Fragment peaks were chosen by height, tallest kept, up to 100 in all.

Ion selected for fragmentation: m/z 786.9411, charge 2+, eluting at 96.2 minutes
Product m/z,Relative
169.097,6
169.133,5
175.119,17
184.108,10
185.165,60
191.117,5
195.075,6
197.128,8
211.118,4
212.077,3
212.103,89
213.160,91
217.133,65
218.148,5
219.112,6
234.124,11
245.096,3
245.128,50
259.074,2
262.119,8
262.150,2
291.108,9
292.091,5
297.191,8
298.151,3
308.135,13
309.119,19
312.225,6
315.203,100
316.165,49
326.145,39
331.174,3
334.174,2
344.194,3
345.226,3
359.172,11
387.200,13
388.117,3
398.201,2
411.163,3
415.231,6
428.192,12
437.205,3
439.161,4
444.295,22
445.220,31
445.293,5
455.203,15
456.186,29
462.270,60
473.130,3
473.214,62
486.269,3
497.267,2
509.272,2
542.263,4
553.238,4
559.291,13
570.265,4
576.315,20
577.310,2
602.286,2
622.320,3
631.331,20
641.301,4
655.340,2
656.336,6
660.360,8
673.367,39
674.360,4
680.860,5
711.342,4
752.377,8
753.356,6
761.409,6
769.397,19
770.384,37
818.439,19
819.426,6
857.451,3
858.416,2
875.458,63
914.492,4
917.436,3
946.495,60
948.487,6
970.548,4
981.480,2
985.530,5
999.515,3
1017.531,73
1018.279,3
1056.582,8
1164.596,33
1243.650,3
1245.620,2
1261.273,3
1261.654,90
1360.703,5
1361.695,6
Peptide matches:
1. VIVPFAAGGTTDVVAR (prob. 0.99)
Chemical formula: C71H117N19O21
Calculated monoisotopic mass: 1571.8671 Da
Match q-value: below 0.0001
Neutral mass: 1571.868 Da
Order not shown by the fragments: V1-I2, T11-D12, V14-A15
Fragment ions:
b2 213.160
y13 1261.654
y11 1017.531
y9 875.458
a2 185.165
y10 946.495
int PFA 316.165
y12 1164.596
y4 444.295
y13^2 631.331
y8 818.439
y1 175.119
int PFAA 387.200
y6 660.360
y14+i 1361.695
int VPFA 415.231
b3 312.225
y7 761.409
y14 1360.703
y14^2 680.860
y11-H2O 999.515
int VPF 344.194
y13-H2O 1243.650
y13-H2O^2 622.320
y3 345.226
y9-H2O 857.451
y9-NH3 858.416
y11^2 509.272

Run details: Derived from Cupriavidus metallidurans CH34. Protease for the digest: trypsin. The peptide ions were fragmented by HCD; the mass spectrometer was Orbitrap Exploris 480.